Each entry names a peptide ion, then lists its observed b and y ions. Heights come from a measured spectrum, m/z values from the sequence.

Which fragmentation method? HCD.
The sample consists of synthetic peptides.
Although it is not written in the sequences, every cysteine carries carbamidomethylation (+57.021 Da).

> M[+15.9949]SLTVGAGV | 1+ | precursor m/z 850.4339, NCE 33
118.09 31 y1
175.11 169 y2
235.07 999 b2
246.14 77 y3
303.17 154 y4
348.16 784 b3
402.23 154 y5
449.21 461 b4
503.28 61 y6
548.27 61 b5
605.30 61 b6
676.33 31 b7
733.35 31 b8

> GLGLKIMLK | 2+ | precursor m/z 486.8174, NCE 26
147.11 500 y1
171.11 250 b2
228.13 187 b3
260.20 187 y2
341.22 62 b4
391.24 125 y3
401.76 812 y7^2+
458.31 187 y8^2+
504.32 187 y4
582.40 125 b6
632.42 375 y5
713.44 312 b7
745.50 125 y6
802.52 999 y7
826.52 500 b8

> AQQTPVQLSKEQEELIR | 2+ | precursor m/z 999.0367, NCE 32
175.12 200 y1
200.10 446 b2
288.20 77 y2
328.16 323 b3
401.29 123 y3
429.21 277 b4
530.33 123 y4
625.33 31 b6
659.37 61 y5
686.88 77 y11^2+
736.41 61 y12^2+
753.39 31 b7
784.94 722 y13^2+
787.43 184 y6
835.46 230 y14^2+
866.47 31 b8
899.49 123 y15^2+
916.47 246 y7
1044.57 200 y8
1131.60 599 y9
1210.64 15 b11
1244.68 400 y10
1372.74 307 y11
1471.81 92 y12
1568.86 999 y13
1669.91 138 y14
1797.97 46 y15

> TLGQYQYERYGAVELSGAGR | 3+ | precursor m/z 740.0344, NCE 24
215.14 290 b2
232.14 10 y2
272.16 40 b3
303.18 10 y3
360.20 110 y4
394.72 20 y8^2+
400.22 80 b4
447.23 200 y5
560.32 160 y6
563.28 40 b5
570.28 20 b9^2+
618.33 70 y12^2+
651.81 20 b10^2+
680.32 30 b11^2+
682.85 80 y13^2+
689.36 220 y7
691.34 30 b6
715.84 90 b12^2+
764.38 170 y14^2+
765.37 110 b13^2+
788.43 110 y8
828.41 220 y15^2+
829.89 110 b14^2+
859.46 40 y9
886.44 30 b15^2+
909.94 390 y16^2+
916.48 40 y10
929.95 30 b16^2+
973.97 80 y17^2+
993.98 60 b18^2+
1002.48 999 y18^2+
1059.02 20 y19^2+
1079.55 20 y11
1430.67 20 b12

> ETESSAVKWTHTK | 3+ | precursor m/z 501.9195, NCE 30
147.11 110 y1
231.10 70 b2
248.16 140 y2
336.68 30 y5^2+
385.22 70 y3
400.72 120 y6^2+
450.26 100 y7^2+
485.78 180 y8^2+
486.27 160 y4
529.29 380 y9^2+
572.81 999 y10^2+
637.33 589 y11^2+
672.35 260 y5
687.85 120 y12^2+
800.44 170 y6
899.51 40 y7
970.55 20 y8

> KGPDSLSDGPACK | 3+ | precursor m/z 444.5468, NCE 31
147.11 140 y1
186.12 30 b2
238.12 490 y4^2+
243.12 20 b5^2+
266.63 180 y5^2+
299.66 20 b6^2+
307.14 549 y2
324.14 20 y6^2+
343.18 60 b7^2+
378.18 400 y3
398.20 180 b4
429.20 20 b9^2+
475.23 629 y4
485.24 999 b5
532.25 889 y5
598.32 539 b6
647.28 450 y6
685.35 110 b7
734.31 519 y7
800.38 100 b8
857.40 60 b9

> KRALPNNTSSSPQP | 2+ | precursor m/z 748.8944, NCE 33
116.07 522 y1
244.13 91 y2
285.20 45 b2
341.18 954 y3
356.24 68 b3
428.21 114 y4
448.26 91 b8^2+
469.32 726 b4
491.78 136 b9^2+
535.29 182 b10^2+
566.38 91 b5
578.81 431 b11^2+
627.33 227 b12^2+
680.42 114 b6
691.36 976 b13^2+
794.46 182 b7
895.51 136 b8
982.54 204 b9
1028.46 114 y10
1069.57 227 b10
1156.61 999 b11
1253.66 45 b12
1381.72 204 b13

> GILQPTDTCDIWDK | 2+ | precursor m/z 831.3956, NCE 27
147.11 20 y1
171.11 150 b2
262.14 40 y2
284.20 250 b3
412.26 70 b4
448.22 80 y3
561.30 40 y4
625.77 220 y10^2+
676.33 20 y5
689.80 30 y11^2+
836.36 30 y6
937.41 60 y7
1052.44 40 y8
1153.48 50 y9
1250.54 999 y10
1378.59 20 y11

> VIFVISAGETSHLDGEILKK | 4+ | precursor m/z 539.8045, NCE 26
147.11 30 y1
213.16 420 b2
275.21 30 y2
360.23 290 b3
388.29 20 y3
459.30 160 b4
476.26 40 y13^3+
499.94 60 y14^3+
501.38 20 y4
526.81 30 y9^2+
528.95 90 y15^3+
566.64 140 y16^3+
570.32 40 y10^2+
572.38 30 b5
599.66 20 y17^3+
620.85 160 y11^2+
648.69 70 y18^3+
659.41 20 b6
685.37 90 y12^2+
686.38 40 y19^3+
687.44 40 y6
713.88 569 y13^2+
749.40 380 y14^2+
792.92 999 y15^2+
802.47 30 y7
849.46 929 y16^2+
898.99 90 y17^2+
915.55 20 y8

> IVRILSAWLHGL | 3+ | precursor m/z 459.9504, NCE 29
132.10 40 y1
185.13 30 b3^2+
189.12 50 y2
213.16 80 b2
241.68 110 b4^2+
298.22 50 b5^2+
313.18 140 y5^2+
326.18 999 y3
341.73 80 b6^2+
348.70 50 y6^2+
369.26 240 b3
392.21 20 y7^2+
439.27 470 y4
482.34 490 b4
583.35 360 y10^2+
595.43 320 b5
623.87 120 b11^2+
625.35 519 y5
632.88 809 y11^2+
682.46 330 b6
696.38 250 y6
753.50 330 b7
783.41 320 y7
896.50 20 y8
939.58 190 b8
1052.66 30 b9